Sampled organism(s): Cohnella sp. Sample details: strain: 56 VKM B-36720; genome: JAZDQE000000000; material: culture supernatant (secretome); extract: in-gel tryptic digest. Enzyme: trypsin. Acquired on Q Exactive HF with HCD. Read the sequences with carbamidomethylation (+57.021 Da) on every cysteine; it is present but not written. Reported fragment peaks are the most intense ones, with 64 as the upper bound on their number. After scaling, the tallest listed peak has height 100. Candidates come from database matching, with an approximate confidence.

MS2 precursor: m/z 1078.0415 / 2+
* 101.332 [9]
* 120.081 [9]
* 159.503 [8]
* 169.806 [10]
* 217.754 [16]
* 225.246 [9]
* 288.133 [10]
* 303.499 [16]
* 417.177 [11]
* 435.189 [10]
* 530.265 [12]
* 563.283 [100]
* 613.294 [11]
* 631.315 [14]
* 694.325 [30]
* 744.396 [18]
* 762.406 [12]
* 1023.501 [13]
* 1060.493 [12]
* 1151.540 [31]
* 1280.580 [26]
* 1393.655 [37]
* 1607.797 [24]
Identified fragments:
ion	m/z
y5+	563.283
y6+ +M	694.325
y11+	1151.540
y12+ +E	1280.580
y13+ +L	1393.655
y15+ +TI	1607.797
b4+	435.189
b7+ +ITI	762.406
b3-H2O+	288.133
b4-H2O+	417.177
b5-H2O+	530.265
b6-H2O+	631.315
b7-H2O+	744.396
imm. F	120.081
Potential peptides: {"FGTEITILEGADTIMPGFDK": "fairly high"}
PTMs: none; Molecular formula: C97H151N21O32S; Calculated mass: 2154.0555 Da; Explained intensity: 77%; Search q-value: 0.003; Protein: Dihydrolipoyl dehydrogenase (lpdA, A0ABT6TFS5); Precursor neutral mass: 2154.068 Da; Order not fixed by the main ion series: F1-E4, T6-I7, G10-I14, P16-K20